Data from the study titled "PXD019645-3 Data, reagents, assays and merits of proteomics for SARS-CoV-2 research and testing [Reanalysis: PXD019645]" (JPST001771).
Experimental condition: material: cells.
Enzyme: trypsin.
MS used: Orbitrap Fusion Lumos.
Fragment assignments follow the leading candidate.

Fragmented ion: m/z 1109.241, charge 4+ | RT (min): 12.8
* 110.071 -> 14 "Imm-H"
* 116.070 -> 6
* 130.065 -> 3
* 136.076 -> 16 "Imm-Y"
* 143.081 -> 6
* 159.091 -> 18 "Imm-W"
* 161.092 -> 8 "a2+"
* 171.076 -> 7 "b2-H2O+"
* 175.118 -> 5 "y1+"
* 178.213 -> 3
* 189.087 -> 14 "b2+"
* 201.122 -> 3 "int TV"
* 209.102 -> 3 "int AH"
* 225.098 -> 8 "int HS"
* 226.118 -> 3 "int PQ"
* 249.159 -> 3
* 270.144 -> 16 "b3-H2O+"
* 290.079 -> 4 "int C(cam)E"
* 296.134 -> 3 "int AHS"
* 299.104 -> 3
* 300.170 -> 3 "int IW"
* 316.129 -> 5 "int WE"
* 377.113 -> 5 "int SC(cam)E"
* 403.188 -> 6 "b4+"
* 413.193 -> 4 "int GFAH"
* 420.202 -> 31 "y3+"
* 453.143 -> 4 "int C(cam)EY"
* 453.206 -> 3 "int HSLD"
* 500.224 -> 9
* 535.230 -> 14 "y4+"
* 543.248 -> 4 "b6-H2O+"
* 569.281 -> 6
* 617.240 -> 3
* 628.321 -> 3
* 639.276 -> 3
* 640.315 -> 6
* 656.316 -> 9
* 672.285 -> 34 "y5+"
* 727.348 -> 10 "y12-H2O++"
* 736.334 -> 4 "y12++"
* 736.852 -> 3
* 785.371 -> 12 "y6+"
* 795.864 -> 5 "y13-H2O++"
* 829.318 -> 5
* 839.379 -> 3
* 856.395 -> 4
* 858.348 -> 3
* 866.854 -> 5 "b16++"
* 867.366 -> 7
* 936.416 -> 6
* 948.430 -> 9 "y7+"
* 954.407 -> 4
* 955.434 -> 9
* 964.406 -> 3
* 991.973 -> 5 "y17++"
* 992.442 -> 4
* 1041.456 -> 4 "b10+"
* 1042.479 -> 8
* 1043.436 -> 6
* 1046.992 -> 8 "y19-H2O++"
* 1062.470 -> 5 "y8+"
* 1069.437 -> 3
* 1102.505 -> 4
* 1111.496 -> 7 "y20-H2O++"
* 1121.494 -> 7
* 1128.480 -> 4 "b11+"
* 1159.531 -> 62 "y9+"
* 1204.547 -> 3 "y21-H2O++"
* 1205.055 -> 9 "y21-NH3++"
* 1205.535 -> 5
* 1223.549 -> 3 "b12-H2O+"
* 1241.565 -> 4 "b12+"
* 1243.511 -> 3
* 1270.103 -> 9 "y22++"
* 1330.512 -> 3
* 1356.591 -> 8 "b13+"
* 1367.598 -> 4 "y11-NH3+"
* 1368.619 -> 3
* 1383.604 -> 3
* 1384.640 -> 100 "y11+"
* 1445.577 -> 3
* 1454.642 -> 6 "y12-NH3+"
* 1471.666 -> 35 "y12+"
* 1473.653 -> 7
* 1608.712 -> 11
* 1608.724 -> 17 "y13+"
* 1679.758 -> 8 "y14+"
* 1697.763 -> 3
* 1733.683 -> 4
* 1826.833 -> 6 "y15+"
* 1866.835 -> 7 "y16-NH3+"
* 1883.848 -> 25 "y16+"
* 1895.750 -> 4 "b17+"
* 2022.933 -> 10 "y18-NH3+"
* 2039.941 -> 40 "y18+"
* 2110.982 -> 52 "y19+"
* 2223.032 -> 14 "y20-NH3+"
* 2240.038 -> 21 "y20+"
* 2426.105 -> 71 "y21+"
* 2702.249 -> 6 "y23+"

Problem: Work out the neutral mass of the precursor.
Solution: 4432.935 Da, which is the difference m/z − 1.00728 multiplied by 4.

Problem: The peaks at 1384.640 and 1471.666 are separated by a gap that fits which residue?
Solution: With a residue mass of 87.032, serine (S) matches the gap of 87.026.

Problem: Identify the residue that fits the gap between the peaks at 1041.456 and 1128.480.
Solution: A difference of 87.024 is observed; it matches serine (S), residue mass 87.032.

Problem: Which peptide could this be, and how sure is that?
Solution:
* STVDSAEDVHSLDSC(cam)EYIWEAGVGFAHSPQPNYIHDMNR [99%]

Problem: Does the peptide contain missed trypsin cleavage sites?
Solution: None were missed.